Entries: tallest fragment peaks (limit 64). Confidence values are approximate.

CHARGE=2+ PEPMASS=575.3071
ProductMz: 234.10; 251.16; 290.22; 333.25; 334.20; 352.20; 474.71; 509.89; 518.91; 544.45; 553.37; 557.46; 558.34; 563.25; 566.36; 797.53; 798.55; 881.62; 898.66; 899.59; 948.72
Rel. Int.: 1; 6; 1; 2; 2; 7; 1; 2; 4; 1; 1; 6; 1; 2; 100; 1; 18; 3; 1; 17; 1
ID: IHTPSQMGIR[Label:13C(6)15N(4)]
How sure: fairly confident, 85%
Mods: a heavy SILAC label on R10 | Chemical formula: C42[13C]6H82N12[15N]4O14S | Calculated monoisotopic mass: 1148.6000 Da | Mass error: -0.3 ppm | Intensity explained: 87% | From protein: Cell division protein FtsA (ftsA, P63764) | Order not fixed by the main ion series: P4-R10
What each peak is: y7 at 798.55, y8 at 899.59, y9(2+) at 518.91, b2 at 251.16, b3 at 352.20, y8-H2O at 881.62, b3-H2O at 334.20, precursor-H2O(2+) at 566.36

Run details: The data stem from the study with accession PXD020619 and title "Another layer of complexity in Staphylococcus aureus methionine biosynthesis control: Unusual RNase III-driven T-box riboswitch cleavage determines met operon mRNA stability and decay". The analysed material came from Staphylococcus aureus subsp. aureus str. Newman. Experimental condition: strain: Newman; material: cells; medium: chemically defined medium without methionine; treatment: methionine addition after methionine deprivation; dose: 10 mM methionine. Peptides were generated by digestion with trypsin. MS2 resolution: low (0.5 m/z tolerance).